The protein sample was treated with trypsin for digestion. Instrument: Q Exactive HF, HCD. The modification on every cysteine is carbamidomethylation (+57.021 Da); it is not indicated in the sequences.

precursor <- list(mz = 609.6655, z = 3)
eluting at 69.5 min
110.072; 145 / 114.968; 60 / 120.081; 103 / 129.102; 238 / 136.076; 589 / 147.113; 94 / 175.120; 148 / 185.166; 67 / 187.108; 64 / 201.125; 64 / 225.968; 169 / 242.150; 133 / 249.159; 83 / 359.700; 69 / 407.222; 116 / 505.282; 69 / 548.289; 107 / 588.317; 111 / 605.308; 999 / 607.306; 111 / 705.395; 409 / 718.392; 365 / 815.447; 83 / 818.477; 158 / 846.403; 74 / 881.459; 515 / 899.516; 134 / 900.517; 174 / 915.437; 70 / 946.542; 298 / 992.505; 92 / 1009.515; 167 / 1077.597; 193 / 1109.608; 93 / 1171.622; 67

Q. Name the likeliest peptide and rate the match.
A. {"KYNVTVIQYIGEIMR": "almost certain, 99%"}

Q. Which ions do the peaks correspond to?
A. [(136.076, "imm(Y)"), (175.120, "y1"), (201.125, "internal VT"), (242.150, "internal IQ"), (359.700, "y6++"), (505.282, "b4"), (548.289, "y4"), (588.317, "b5-H2O"), (605.308, "y5"), (705.395, "b6"), (718.392, "y6"), (818.477, "b7"), (881.459, "y7"), (946.542, "b8"), (992.505, "y8-NH3"), (1009.515, "y8"), (1109.608, "b9")]